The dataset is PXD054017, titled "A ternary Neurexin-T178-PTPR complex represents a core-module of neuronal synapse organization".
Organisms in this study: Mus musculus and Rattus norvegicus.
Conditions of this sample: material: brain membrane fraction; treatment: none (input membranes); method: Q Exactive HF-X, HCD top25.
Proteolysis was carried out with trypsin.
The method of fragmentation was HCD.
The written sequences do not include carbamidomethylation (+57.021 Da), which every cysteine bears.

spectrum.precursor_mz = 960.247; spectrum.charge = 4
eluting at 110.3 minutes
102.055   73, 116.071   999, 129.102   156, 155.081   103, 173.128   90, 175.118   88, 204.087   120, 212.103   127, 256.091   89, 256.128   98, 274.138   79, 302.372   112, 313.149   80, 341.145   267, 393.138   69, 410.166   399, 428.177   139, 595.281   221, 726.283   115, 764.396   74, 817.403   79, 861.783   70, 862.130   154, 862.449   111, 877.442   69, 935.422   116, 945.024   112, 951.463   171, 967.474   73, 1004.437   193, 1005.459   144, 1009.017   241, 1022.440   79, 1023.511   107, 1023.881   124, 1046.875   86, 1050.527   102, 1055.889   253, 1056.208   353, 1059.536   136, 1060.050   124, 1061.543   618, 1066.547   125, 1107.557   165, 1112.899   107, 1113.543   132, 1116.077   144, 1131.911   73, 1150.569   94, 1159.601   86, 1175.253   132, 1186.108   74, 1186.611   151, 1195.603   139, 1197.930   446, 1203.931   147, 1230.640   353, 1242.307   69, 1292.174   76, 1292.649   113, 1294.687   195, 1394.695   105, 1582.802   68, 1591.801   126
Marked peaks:
y(1): 116.07
b(32)^3+: 1061.54
b(24)^2+: 1230.64
int(PGGE): 341.15
b(19)^2+: 1009.02
b(25)^2+: 1294.69
y(11)-H2O: 951.46
b(21)-NH3^2+: 1107.56
b(23)-NH3^2+: 1186.61
b(37)^3+: 1203.93
b(21)^2+: 1116.08
int(PGGES): 428.18
b(20)^2+: 1059.54
int(NP): 212.10
b(32)^2+: 1591.80
b(10): 1066.55
b(20)^2+ isotope: 1060.05
b(31)^3+: 1023.51
b(34)^3+: 1112.90
b(13): 1394.70
int(PG): 155.08
b(20)-H2O^2+: 1050.53
b(3)-H2O: 256.13
b(11)-NH3: 1150.57
b(22)^2+: 1159.60
b(3): 274.14
b(23)-H2O^2+: 1186.11
imm E: 102.06
b(9): 967.47
b(35)^3+: 1131.91
b(15): 1582.80
Possible sequences:
  SSVLSQLHDVTNLSTPTHVTLSAAKPPSAAGNPGGESIP (prob. 0.90)
Modified residues: none
Calculated monoisotopic mass: 3836.9545 Da
From protein: Calcium-transporting ATPase (Atp2b3, A2ALL9)
Residues: 1135-1173
Precursor neutral mass: 3836.959 Da